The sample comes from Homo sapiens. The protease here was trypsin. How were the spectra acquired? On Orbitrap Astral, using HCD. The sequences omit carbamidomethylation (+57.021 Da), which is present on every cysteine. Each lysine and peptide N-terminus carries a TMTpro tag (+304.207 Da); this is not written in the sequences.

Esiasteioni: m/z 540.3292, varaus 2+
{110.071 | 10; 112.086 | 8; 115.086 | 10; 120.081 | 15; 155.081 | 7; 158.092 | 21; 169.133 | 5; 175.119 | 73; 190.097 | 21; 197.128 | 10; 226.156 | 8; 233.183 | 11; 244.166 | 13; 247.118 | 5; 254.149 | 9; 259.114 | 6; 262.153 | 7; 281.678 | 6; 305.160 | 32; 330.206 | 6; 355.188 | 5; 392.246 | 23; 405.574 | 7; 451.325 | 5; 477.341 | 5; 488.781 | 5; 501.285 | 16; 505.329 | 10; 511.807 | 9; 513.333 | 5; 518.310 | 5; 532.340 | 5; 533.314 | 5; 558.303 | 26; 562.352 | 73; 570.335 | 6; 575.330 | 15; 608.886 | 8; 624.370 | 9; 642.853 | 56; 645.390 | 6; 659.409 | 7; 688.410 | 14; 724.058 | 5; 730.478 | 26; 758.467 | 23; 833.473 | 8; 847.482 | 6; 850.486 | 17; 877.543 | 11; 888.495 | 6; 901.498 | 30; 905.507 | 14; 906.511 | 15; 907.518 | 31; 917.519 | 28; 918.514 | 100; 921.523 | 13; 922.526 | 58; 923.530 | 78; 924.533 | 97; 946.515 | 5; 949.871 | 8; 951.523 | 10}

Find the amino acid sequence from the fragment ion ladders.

Precursor m/z = 540.3292, charge = 2+, neutral mass = 1078.644 Da.

Beginning at water plus a proton (19.018), read the y ions from the C-terminus:
y1 175.119: +156.101 = R
y? 518.310: +343.191 = a stretch that the mass alone does not identify
y? 575.330: +57.020 = G
y? 688.410: +113.080 = L/I
Delta (MH+ - last y): 391.24 = S with the terminal +304.21

Here is the b series, read from the N-terminus and starting from a proton (1.007):
b1 392.246: +391.239 = S with the terminal +304.21
b2 505.329: +113.083 = L/I
b3 562.352: +57.023 = G
b4 659.409: +97.057 = P
b5 758.467: +99.058 = V
From: last b ion; to: whole peptide (MH+ - H2O); difference: 303.17 = maybe F + R; order not shown

From b 758.467, y 175.119 and the neutral mass: 147.07 = F

The peptide matched here is SIGPVFR; its mass is calculated as 1078.646 Da. Caveat: nothing in these steps tells L from I.

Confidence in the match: 99%
Peak labels:
m/z 175.119: y1
m/z 518.310: y4
m/z 575.330: y5
m/z 688.410: y6
m/z 392.246: b1
m/z 505.329: b2
m/z 562.352: b3
m/z 659.409: b4
m/z 758.467: b5
m/z 158.092: y1-NH3
m/z 305.160: y2-NH3
m/z 501.285: y4-NH3
m/z 558.303: y5-NH3
m/z 730.478: a5
m/z 254.149: int(GPV)
m/z 112.086: imm R-NH3
m/z 120.081: imm F